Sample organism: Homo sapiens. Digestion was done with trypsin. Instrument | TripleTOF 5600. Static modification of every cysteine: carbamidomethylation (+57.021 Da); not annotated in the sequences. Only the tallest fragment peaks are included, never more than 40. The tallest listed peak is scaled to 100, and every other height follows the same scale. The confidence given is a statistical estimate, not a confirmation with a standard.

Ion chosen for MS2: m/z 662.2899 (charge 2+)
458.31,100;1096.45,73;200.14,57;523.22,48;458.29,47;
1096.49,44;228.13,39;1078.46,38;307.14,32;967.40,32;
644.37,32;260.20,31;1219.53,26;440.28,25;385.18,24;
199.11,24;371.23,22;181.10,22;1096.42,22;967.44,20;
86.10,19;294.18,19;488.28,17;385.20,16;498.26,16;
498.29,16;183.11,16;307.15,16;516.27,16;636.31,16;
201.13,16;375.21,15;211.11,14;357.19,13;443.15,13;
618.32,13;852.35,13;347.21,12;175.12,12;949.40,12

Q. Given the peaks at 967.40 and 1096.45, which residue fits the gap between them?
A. The interval measures 129.05 and matches glutamate (E), residue mass 129.04.

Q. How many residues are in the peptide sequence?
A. 11 amino acid residues.

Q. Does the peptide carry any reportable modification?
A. Nope.

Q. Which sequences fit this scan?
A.
#1 NLEDDTLSECK (high)

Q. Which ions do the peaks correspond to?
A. Imm-L/I at 86.10, a2 at 200.14, b2 at 228.13, y4 at 523.22, y8 at 967.40, y9 at 1096.45

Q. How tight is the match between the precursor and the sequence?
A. m/z (calc) = 662.2903; error = -0.6 ppm.